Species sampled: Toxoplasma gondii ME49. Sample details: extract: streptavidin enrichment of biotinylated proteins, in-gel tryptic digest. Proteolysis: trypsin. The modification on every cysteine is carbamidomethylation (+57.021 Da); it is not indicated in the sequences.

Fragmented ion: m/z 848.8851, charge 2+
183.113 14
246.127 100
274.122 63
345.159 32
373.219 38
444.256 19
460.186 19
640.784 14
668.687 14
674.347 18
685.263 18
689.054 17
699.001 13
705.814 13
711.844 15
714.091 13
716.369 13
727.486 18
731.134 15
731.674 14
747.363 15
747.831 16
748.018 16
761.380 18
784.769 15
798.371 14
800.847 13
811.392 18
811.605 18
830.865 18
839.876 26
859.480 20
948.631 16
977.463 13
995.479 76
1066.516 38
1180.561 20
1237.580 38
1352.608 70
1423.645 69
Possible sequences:
1. CLADGNAFSSTEAPTR [99%]
PTMs: only the fixed ones | Molecular formula: C69H109N21O27S | Share of listed intensity explained: 66% | Bonds covered: 10 of 15 | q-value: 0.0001 | Protein match: DnaJ domain-containing protein (TGME49_223420, S8F076) | Location: 178-193 | Precursor neutral mass: 1695.756 Da | Order not fixed by the main ion series: C1-L2, F8-S9, T11-E12, P14-R16
Annotation: a2 = 246.13, b2 = 274.12, b3 = 345.16, y3 = 373.22, y4 = 444.26, b4 = 460.19, y6 = 674.35, b7-NH3 = 685.26, y7 = 761.38, prec-H2O^2 = 839.88, y9-H2O = 977.46, y9 = 995.48, y10 = 1066.52, y11 = 1180.56, y12 = 1237.58, y13 = 1352.61, y14 = 1423.65